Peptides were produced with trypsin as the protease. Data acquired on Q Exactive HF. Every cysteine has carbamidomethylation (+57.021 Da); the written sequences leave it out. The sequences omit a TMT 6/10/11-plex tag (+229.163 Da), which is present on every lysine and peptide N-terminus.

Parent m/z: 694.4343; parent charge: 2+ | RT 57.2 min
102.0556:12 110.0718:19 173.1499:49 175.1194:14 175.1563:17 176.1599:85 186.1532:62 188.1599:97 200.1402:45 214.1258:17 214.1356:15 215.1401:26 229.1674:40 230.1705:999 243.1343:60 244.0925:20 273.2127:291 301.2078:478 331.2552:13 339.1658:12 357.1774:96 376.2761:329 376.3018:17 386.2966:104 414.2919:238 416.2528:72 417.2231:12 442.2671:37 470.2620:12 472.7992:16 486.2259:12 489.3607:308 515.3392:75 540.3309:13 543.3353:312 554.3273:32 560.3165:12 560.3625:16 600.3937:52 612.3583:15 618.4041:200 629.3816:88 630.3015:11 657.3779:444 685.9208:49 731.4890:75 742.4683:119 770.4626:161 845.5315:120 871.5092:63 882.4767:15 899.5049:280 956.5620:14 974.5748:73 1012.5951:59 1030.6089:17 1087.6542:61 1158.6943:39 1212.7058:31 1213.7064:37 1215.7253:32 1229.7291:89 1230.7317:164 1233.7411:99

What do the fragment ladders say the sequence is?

With a charge of 2+, the precursor at m/z 694.4343 amounts to 1386.854 Da as a neutral molecule.

Beginning at water plus a proton (19.018), read the y ions from the C-terminus:
y1 376.2761: +357.2583 = K(+229.16)
y2 489.3607: +113.0846 = L/I
y3 618.4041: +129.0434 = E
y4 731.4890: +113.0849 = L/I
y5 845.5315: +114.0425 = N
y6 974.5748: +129.0433 = E
y7 1087.6542: +113.0794 = L/I
Subtract the last y ion from the whole peptide (MH+): 300.21 = A with the terminal +229.16

b series, read from the N-terminus, beginning at a proton (1.007):
b1 301.2078: +300.2005 = A with the terminal +229.16
b2 414.2919: +113.0841 = L/I
b3 543.3353: +129.0434 = E
b4 657.3779: +114.0426 = N
b5 770.4626: +113.0847 = L/I
b6 899.5049: +129.0423 = E
b7 1012.5951: +113.0902 = L/I
From: last b ion; to: whole peptide (MH+ - H2O); difference: 357.26 = K(+229.16)

Record: peptide ALENIELK, matched; mass 1386.849 Da, calculated. The ladders do not distinguish L from I.

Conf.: firm
Labelled peaks: 102.0556 -> imm. E, 215.1401 -> internal LE-CO, 230.1705 -> whole tag, 243.1343 -> internal LE, 244.0925 -> internal EN, 273.2127 -> a1, 301.2078 -> b1, 339.1658 -> internal LEN-H2O, 357.1774 -> internal LEN, 376.2761 -> y1, 386.2966 -> a2, 414.2919 -> b2, 470.2620 -> internal LENI, 489.3607 -> y2, 515.3392 -> a3, 543.3353 -> b3, 600.3937 -> y3-H2O, 618.4041 -> y3, 629.3816 -> a4, 657.3779 -> b4, 685.9208 -> parent-NH3²⁺, 731.4890 -> y4, 742.4683 -> a5, 770.4626 -> b5, 845.5315 -> y5, 871.5092 -> a6, 882.4767 -> b6-NH3, 899.5049 -> b6, 956.5620 -> y6-H2O, 974.5748 -> y6, 1012.5951 -> b7, 1087.6542 -> y7